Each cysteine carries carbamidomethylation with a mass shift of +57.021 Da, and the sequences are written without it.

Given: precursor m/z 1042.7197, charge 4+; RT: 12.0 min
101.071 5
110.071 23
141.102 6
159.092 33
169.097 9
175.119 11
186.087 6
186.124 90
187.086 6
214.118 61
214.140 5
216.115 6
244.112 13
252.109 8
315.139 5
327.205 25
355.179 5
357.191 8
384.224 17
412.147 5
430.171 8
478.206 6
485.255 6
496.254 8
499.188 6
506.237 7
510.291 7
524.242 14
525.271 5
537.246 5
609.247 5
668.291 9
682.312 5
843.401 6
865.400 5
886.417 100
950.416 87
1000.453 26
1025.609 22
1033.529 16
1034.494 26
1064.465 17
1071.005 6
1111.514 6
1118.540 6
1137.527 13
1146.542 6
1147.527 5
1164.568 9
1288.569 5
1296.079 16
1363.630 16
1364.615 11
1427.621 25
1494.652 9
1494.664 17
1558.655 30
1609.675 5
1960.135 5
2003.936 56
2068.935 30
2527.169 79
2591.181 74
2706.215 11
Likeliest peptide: NVLGWQDANSTEFDPTTSHPVVVDMPEHNPGQMGGTM[Oxidation]R
Probability correct: 0.85
Modified residues: oxidation on M37 | Molecular formula: C176H267N51O61S3 | Theoretical neutral mass: 4166.8521 Da | Explained intensity: 68% | Backbone bonds with an ion: 14 of 37 | Precursor neutral mass: 4166.850 Da
Annotated peaks:
886.417,y9-CH4SO
186.124,a2
950.416,y9
2591.181,y24
214.118,b2
2003.936,y19-CH4SO
159.092,imm(W)
1558.655,y14
1034.494,y19^2+
327.205,b3
1427.621,y13
110.071,imm(H)
1064.465,y10
384.224,b4
1494.664,y14-CH4SO
1296.079,y24^2+
1137.527,y21-H2O^2+
2706.215,y25
175.119,y1
668.291,y6
252.109,internal HN
357.191,internal LGW
430.171,internal WQD
510.291,internal PVVVD
478.206,internal PEHN
485.255,internal LGWQ
186.087,internal AN
1146.542,y21^2+
101.071,imm(Q)
537.246,y5

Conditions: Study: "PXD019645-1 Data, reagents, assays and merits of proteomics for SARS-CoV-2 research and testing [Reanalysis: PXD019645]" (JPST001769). The proteins were cleaved with trypsin. Instrument | Orbitrap Fusion Lumos.